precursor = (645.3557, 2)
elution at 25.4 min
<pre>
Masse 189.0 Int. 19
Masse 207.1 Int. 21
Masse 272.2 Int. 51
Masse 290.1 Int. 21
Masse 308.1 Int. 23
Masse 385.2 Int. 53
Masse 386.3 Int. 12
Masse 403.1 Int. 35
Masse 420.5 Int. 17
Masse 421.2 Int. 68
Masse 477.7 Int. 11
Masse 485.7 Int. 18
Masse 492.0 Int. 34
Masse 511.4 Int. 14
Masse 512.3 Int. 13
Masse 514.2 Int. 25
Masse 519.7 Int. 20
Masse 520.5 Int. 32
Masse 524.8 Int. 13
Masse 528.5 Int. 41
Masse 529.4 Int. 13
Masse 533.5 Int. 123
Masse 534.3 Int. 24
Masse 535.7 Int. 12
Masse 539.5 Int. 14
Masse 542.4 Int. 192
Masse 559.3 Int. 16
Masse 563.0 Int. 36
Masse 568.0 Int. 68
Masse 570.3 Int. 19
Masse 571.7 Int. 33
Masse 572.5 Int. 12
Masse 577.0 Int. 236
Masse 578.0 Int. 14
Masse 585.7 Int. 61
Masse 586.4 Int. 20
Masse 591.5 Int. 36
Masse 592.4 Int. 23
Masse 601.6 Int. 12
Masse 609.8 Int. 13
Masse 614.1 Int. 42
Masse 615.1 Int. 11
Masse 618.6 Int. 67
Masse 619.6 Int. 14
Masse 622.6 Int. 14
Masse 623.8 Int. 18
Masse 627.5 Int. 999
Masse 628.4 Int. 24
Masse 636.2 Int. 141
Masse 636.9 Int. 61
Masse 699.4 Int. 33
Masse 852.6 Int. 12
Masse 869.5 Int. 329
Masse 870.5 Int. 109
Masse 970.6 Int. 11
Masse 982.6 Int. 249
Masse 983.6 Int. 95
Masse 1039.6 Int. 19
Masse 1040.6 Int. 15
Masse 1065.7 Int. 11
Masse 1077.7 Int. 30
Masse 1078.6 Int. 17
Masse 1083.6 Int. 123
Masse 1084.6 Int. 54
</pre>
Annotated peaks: 207.1 (y2+), 308.1 (y3+), 421.2 (y4+), 534.3 (y5+), 1077.7 (y10+), 699.4 (b6+), 869.5 (b8+), 982.6 (b9+), 1083.6 (b10+), 290.1 (y3-H2O+), 533.5 (b10-H2O++), 577.0 (b11-H2O++), 272.2 (a3+), 542.4 (a5+ or b10++), 636.2 (precursor-H2O++), 870.5 (b8+ 13C), 983.6 (b9+ 13C), 1078.6 (y10+ 13C), 1084.6 (b10+ 13C)
Assignment: VLSRNEGILTST [very high, 99%]
Elemental formula: C54H96N16O20; Precursor error: -1.4 ppm; Share of listed intensity explained: 48%; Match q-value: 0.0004; Taxon: Bacillus subtilis

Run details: This sample is of Bacillus subtilis subsp. subtilis str. 168 origin. Conditions of this sample: strain: 168 trp+; material: cells (intracellular proteins); extract: Lys-C digest; method: LTQ Orbitrap Elite, CID. Fragmentation | CID. Expect fragment mass errors of up to 0.5 m/z.